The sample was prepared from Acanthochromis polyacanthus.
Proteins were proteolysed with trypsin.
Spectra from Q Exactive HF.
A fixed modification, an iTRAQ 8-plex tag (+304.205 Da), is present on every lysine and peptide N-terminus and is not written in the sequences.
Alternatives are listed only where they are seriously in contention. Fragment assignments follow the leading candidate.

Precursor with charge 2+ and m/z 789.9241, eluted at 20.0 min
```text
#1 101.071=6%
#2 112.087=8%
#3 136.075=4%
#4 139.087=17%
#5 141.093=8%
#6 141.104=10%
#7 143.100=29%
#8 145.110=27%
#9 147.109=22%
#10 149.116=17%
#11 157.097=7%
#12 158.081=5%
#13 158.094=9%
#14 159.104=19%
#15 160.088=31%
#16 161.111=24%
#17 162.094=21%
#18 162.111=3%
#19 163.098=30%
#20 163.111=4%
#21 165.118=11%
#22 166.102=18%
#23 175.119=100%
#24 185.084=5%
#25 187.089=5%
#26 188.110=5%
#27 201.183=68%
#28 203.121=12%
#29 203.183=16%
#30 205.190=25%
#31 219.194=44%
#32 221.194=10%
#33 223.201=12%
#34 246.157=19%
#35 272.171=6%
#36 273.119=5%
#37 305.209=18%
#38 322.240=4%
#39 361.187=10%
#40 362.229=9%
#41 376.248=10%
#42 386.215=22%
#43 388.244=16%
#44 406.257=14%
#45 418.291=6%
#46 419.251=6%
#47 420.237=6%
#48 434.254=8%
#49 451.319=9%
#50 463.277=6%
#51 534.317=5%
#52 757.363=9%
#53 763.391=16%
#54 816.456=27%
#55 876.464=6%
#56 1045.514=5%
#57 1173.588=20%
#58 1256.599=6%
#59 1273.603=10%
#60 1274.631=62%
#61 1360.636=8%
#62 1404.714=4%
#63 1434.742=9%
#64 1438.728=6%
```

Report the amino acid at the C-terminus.
Arginine (R)

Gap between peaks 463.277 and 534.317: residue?
Observed 71.040, residue mass 71.037, matched to alanine (A).

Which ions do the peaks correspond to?
175.119 = y1 +R, 361.187 = y3 +AD, 816.456 = y7, 1045.514 = y9 +ND, 1173.588 = y11 +GA, 406.257 = b1 +T, 463.277 = b2 +G, 534.317 = b3 +A, 763.391 = b5 +ND, 876.464 = b6 +L, 1404.714 = b11, 158.094 = y1-NH3, 273.119 = y2-NH3, 101.071 = imm(Q), 112.087 = imm(R-NH3), 305.209 = tag ion

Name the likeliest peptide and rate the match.
1. TGANDLQTLADR (0.99)

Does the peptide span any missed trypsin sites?
None present.

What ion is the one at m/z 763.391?
That's b5 at m/z 763.391, in other words the first 5 residues (TGAND), charge 1+.

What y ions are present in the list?
y1, y3, y7, y9 and y11.